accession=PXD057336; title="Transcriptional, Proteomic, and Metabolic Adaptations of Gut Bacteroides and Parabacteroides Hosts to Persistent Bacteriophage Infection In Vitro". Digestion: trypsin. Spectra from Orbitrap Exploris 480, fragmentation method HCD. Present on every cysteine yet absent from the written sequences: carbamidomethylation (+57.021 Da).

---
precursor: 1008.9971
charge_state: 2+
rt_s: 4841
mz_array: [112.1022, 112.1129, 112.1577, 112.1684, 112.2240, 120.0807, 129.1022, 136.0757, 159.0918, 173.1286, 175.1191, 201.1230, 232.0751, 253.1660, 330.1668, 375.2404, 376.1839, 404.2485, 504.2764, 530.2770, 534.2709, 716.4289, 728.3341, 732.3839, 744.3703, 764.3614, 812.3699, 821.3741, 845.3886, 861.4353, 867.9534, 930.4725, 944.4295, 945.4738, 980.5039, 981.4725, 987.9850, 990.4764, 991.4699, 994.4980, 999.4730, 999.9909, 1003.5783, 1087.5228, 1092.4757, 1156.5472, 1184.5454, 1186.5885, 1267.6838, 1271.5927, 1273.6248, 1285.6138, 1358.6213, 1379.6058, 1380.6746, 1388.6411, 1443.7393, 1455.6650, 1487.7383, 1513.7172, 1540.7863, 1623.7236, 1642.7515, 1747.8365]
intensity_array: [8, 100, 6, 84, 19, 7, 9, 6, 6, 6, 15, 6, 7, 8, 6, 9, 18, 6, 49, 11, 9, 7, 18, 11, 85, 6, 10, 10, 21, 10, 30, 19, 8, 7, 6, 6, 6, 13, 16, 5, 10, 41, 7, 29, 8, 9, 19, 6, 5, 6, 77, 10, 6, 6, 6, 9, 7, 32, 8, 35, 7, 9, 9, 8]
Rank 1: LRMEVDSVPEELDEISR
Assignment confidence: secure, 99%
Other contenders: none
Modifications: none | Monoisotopic mass: 2015.9834 Da | Mass error: -1.8 ppm | Share of listed intensity explained: 47% | Bond coverage: 12 of 16 | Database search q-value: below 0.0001 | Measured neutral mass: 2015.980 Da | Residues whose order the peaks leave open: L1-R2, M3-E4, L12-D13, I15-S16
Fragment matches:
173.1286	int IS-CO
175.1191	y1
201.1230	int IS
253.1660	b2-NH3
330.1668	int EIS
375.2404	y3
504.2764	y4
530.2770	b4
732.3839	y6
744.3703	b6
861.4353	y7
930.4725	b8
990.4764	y8
999.9909	parent-H2O^2
1087.5228	y9
1156.5472	b10
1186.5885	y10
1273.6248	y11
1285.6138	b11
1380.6746	b12-H2O
1388.6411	y12
1487.7383	y13
1513.7172	b13
1642.7515	b14
1747.8365	y15